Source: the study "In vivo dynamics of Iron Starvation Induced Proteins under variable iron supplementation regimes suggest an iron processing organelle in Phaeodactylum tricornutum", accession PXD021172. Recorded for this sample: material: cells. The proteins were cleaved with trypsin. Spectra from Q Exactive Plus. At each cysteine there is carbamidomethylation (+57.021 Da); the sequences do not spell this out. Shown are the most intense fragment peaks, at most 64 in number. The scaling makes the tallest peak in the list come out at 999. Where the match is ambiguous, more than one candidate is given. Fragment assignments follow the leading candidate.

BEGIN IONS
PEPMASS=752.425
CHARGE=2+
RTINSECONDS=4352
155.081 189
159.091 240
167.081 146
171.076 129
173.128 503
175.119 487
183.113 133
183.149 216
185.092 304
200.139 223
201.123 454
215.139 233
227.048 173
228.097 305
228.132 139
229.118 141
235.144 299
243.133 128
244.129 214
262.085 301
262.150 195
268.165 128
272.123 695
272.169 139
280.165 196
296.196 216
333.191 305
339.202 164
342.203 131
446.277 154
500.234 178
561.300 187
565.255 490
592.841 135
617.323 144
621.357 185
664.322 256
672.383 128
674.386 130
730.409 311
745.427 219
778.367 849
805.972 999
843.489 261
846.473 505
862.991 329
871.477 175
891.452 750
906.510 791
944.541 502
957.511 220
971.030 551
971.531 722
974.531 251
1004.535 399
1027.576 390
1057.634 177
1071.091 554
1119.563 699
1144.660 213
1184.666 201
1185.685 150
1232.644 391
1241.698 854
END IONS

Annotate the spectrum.
y11 at 1241.70, y8 at 944.54, y1 at 175.12, y6 at 730.41, a2 at 235.14, y7 at 843.49, y10 at 1144.66, y11++ at 621.36, y9 at 1057.63, y5 at 617.32

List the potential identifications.
1. YVPSITLIDDVIR - 0.99